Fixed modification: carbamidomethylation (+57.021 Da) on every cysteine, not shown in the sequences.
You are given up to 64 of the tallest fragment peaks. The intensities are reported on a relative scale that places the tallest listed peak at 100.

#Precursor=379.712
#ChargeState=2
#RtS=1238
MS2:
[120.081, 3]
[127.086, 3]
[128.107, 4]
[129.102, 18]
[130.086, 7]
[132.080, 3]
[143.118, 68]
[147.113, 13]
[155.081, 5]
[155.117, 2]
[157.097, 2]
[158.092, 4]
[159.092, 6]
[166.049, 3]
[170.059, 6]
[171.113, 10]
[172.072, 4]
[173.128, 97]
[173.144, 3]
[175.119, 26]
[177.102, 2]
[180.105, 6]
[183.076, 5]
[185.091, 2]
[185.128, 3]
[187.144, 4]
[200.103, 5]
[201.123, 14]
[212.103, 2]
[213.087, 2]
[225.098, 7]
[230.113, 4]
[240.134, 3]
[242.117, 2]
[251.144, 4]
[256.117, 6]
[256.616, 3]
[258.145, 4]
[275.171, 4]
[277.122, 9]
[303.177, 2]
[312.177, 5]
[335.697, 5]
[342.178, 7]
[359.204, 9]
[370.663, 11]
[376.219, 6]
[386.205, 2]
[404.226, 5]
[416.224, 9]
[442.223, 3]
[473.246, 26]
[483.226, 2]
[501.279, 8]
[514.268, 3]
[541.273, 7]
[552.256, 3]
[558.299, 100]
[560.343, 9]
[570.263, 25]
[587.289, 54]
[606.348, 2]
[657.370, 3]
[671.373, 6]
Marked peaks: {"175.119": "y1", "303.177": "y2", "404.226": "y3", "501.279": "y4", "251.144": "y4(2+)", "558.299": "y5", "657.370": "y6", "201.123": "b2", "258.145": "b3", "158.092": "y1-NH3", "541.273": "y5-NH3", "240.134": "b3-H2O", "173.128": "a2"}
Proposed peptide: TVGPTQR
Posterior probability: 99%
Alternative assignments: none in contention
Backbone bonds with an ion: 6 of 6 | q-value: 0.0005 | Taxon: Homo sapiens | Order taken from the database: none
Looks chimeric with: GINGGPSR/2 at m/z 379.20, with b2 171.113, b4 342.178, y3 359.204, y4 416.224, y5 473.246, y6 587.289

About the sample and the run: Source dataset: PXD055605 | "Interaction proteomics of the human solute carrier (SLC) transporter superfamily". The sample was prepared from Homo sapiens. Experimental condition: strain: HEK 293 Jump In T-REx; material: cells; genotype: overexpression of strep-HA-tagged SLC15A3; treatment: doxycycline induction; dose: 1 µg/mL doxycycline; time: 24 h induction; medium: high-glucose DMEM with 10% FBS; extract: StrepTactin affinity purification. Enzyme used for proteolysis: trypsin. Note that the data were acquired on Q Exactive with HCD fragmentation.